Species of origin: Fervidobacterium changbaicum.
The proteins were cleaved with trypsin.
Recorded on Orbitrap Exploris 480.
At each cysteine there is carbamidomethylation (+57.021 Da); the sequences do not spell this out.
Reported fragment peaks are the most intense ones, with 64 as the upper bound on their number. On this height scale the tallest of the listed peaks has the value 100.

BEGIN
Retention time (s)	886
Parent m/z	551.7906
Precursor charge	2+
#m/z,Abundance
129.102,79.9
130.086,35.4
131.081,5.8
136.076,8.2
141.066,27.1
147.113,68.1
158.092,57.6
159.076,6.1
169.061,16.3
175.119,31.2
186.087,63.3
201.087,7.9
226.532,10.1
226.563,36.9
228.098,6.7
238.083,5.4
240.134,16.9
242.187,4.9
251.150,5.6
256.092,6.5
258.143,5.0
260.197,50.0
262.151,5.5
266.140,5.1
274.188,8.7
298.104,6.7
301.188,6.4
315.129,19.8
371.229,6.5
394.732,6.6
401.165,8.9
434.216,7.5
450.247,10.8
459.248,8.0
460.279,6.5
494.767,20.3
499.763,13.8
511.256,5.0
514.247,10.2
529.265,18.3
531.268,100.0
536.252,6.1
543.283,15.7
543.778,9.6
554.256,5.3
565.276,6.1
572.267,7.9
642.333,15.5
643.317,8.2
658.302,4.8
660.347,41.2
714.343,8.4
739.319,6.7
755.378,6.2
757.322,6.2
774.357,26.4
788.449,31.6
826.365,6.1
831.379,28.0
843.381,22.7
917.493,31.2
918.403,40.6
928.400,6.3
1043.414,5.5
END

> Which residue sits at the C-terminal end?
Lysine, symbol K.

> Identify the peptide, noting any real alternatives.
{"NAEKEAAEIK": "99%"}

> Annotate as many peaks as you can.
y1-H2O	129.102
y1-NH3	130.086
y1	147.113
a2	158.092
b2-NH3	169.061
b2	186.087
int(AE)	201.087
int(EK-H2O)	240.134
y2-H2O	242.187
int(EK)	258.143
y2	260.197
b3-NH3	298.104
b3	315.129
y3-H2O	371.229
y7++	394.732
int(EAAE)	401.165
y8-H2O++	450.247
y8++	459.248
y4	460.279
y9++	494.767
prec-NH3++	543.283
b5-H2O	554.256
b5	572.267
y6	660.347
b7	714.343
y7	788.449
b8-NH3	826.365
b8	843.381
y8	917.493